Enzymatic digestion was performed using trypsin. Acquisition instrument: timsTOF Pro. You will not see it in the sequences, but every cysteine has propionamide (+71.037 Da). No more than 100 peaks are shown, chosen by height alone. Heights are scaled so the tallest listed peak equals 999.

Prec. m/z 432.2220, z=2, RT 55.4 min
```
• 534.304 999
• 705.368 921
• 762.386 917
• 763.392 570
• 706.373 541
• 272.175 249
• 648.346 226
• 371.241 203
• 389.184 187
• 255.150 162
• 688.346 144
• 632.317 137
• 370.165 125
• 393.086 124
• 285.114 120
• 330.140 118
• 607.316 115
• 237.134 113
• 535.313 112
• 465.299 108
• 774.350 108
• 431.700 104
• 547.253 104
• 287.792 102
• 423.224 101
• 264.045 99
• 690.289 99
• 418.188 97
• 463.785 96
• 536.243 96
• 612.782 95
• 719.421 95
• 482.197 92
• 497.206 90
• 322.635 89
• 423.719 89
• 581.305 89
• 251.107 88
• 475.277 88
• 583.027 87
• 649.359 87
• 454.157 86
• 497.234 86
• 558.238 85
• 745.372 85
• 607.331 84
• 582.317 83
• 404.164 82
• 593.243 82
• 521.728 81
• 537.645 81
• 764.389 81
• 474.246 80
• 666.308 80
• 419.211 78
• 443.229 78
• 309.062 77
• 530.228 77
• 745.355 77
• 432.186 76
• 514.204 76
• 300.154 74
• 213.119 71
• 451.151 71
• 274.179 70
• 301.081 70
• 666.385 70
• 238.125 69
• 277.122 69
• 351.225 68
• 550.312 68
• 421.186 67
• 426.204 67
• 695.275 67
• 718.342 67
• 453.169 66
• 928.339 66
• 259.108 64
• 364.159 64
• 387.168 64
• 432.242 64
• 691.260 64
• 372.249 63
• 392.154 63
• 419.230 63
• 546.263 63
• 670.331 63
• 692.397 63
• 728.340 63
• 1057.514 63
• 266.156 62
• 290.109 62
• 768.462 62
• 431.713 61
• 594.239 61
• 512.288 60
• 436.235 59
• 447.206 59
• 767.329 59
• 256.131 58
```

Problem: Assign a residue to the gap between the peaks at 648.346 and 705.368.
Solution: The distance between the peaks is 57.022, which fits the residue mass of glycine (G), 57.021.

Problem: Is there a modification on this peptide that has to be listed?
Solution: The answer is no.

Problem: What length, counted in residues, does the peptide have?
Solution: Number of residues: 8.

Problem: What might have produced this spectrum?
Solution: TGGNYVPR (0.99)

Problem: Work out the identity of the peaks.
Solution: y2 272.175; b4 330.140; y3 371.241; internal GGNY 392.154; y4 534.304; y5 648.346; y6-NH3 688.346; y6 705.368; y6+i 706.373; y7-NH3 745.355; y7 762.386; y7+i 763.392; y7+2i 764.389

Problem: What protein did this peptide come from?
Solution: Tubulin beta-4A chain (TUBB4A, P04350), residues 55 to 62.

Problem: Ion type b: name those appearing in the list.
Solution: b4.

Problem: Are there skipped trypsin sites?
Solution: No missed cleavages.

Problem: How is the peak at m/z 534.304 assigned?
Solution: The peak at m/z 534.304 belongs to y4, i.e. the last 4 residues (YVPR), charge 1+.